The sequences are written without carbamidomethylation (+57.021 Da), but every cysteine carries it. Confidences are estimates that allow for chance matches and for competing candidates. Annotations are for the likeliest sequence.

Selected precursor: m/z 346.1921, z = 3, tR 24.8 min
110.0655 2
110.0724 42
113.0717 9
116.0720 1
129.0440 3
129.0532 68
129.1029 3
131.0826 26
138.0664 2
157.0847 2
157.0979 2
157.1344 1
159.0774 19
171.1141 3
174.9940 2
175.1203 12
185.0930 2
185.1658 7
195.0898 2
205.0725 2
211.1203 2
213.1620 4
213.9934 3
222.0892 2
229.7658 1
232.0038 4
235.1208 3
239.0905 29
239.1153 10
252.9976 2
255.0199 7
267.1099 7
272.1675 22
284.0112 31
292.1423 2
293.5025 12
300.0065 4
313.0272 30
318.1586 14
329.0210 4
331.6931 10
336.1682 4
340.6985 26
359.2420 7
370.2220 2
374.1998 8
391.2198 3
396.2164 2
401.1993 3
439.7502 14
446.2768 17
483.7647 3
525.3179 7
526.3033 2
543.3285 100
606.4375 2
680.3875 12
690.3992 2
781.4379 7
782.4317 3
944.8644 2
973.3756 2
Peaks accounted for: 175.1203: y(1) +R, 359.2420: y(3) +AI, 446.2768: y(4) +S, 543.3285: y(5) +P, 272.1675: y(5)^2, 680.3875: y(6) +H, 340.6985: y(6)^2, 781.4379: y(7) +T, 391.2198: y(7)^2, 439.7502: y(8)^2 +P, 293.5025: y(8)^3, 159.0774: b(2) +AS, 525.3179: y(5)-18, 526.3033: y(5)-17, 331.6931: y(6)-18^2, 131.0826: a(2), 157.0979: int. SP-28, 185.0930: int. SP, 211.1203: int. TH-28, 235.1208: int. HP, 239.1153: int. TH, 318.1586: int. PTH-18, 336.1682: int. PTH, 110.0724: H immonium
Top candidate: ASPTHPSAIR
Estimated probability: 99%
Modifications: none; Molecular formula: C44H73N15O14; Calculated monoisotopic mass: 1035.5461 Da; Intensity explained: 58%; Bonds covered: 7 of 9

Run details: Taxon: Homo sapiens. The peptide ions were fragmented by HCD.